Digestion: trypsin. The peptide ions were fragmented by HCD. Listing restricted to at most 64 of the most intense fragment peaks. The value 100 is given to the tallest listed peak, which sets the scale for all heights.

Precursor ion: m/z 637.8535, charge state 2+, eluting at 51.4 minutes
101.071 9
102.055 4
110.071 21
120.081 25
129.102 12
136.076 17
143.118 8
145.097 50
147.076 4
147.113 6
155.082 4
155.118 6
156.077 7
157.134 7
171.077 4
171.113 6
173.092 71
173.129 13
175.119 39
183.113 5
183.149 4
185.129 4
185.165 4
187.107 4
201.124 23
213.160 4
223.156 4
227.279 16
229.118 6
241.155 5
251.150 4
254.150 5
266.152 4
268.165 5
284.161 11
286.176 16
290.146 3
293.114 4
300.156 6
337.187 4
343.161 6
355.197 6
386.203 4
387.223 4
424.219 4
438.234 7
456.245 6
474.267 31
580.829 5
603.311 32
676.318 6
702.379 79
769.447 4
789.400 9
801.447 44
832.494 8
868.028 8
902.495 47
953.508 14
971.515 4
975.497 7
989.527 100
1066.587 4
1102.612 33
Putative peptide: TALSTVVEAIDR
Assignment confidence: 0.99
Alternatives: none
Monoisotopic mass: 1273.6878 Da | Mass error: +3.7 ppm | Observed mass: 1273.692 Da | Cleavage: one end was not made by the enzyme | Order not shown by the fragments: T1-A2, T5-V6, A9-I10
Ion assignments: y9+ (989.527); y6+ (702.379); b2+ (173.092); a2+ (145.097); y8+ (902.495); y1+ (175.119); y10+ (1102.612); y5+ (603.311); y4+ (474.267); internal LS (201.124); b3+ (286.176); internal LS-CO (173.129); internal AL-CO (157.134); b4-H2O+ (355.197); internal VE (229.118); b5-H2O+ (456.245); internal VEA (300.156); internal LS-H2O (183.113); b3-H2O+ (268.165); imm. E (102.055); internal STVV (387.223); y9-H2O+ (971.515); y3-NH3+ (386.203); internal AL (185.129); b2-H2O+ (155.082); y2+ (290.146)